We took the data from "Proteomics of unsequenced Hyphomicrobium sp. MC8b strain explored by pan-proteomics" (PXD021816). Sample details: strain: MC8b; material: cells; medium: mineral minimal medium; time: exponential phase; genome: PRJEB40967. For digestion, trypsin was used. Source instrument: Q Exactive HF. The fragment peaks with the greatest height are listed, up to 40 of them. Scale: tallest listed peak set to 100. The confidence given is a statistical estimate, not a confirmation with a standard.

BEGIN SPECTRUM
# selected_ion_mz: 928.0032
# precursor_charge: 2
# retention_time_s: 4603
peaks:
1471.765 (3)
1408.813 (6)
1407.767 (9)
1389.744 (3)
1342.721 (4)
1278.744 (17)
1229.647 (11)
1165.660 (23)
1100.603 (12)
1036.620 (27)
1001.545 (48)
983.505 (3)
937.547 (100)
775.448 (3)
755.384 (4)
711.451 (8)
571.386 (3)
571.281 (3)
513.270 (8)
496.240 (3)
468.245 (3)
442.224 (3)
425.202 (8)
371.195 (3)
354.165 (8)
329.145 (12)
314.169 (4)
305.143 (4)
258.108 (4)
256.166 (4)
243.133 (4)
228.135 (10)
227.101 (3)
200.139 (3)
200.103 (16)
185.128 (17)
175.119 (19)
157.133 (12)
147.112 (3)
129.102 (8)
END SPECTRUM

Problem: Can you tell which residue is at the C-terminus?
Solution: Arginine (R)

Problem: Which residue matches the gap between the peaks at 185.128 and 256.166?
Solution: Between the peaks lies a gap of 71.038, matching alanine (A), for which the residue mass is 71.037.

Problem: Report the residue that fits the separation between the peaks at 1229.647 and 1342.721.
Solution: The peaks are 113.074 apart, matching leucine or isoleucine (L/I) with residue mass 113.084.

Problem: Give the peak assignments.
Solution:
a2 157.133
y1 175.119
b2 185.128
b3 256.166
int(AQE) 329.145
int(IAQE) 442.224
b5-NH3 496.240
b5 513.270
y5 571.386
y7-CH4SO 711.451
b7 755.384
y7 775.448
y9-CH4SO 937.547
y9 1001.545
y10 1100.603
y11 1229.647
y12-CH4SO 1278.744
y12 1342.721
y13 1471.765

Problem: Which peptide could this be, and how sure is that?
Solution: AIAQELEVPEGM[Oxidation]GLIIR - 99%